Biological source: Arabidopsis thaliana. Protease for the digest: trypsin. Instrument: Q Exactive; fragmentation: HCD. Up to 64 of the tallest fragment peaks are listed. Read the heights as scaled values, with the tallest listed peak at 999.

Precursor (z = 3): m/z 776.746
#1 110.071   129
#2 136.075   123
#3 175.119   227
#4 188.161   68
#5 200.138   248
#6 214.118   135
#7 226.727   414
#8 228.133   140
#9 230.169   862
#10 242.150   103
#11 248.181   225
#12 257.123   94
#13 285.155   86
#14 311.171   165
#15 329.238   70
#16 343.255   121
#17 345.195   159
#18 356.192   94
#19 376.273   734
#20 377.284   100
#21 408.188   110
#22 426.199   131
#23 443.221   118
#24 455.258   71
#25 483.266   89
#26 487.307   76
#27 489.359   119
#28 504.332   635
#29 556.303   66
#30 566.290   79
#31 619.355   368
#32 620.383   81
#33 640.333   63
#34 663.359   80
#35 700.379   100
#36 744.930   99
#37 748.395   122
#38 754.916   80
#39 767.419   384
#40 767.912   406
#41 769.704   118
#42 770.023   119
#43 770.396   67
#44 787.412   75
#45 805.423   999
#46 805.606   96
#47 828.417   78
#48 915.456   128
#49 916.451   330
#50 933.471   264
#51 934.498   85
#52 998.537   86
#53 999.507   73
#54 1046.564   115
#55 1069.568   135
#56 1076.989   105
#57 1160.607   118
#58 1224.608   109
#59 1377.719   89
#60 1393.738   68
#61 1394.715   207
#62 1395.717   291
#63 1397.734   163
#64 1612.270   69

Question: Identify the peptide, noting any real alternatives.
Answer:
1. AGISNLTGVQGAVNIQGEDQK[TMT6plex] [99%]

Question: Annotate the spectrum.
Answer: 200.138 internal-NL-CO, 214.118 internal-VN, 228.133 internal-NL, 230.169 intact tag, 242.150 b3, 257.123 internal-QGA, 285.155 internal-GVQ, 311.171 b4-H2O, 356.192 internal-NIQ, 376.273 y1, 426.199 b5-NH3, 443.221 b5, 455.258 internal-VNIQ, 487.307 y2-NH3, 504.332 y2, 556.303 b6, 619.355 y3, 640.333 b7-NH3, 748.395 y4, 787.412 y5-H2O, 805.423 y5, 915.456 y6-H2O, 916.451 y6-NH3, 933.471 y6, 934.498 y16-H2O++, 998.537 b11, 1046.564 y7, 1069.568 b12, 1160.607 y8, 1377.719 b15-H2O, 1395.717 b15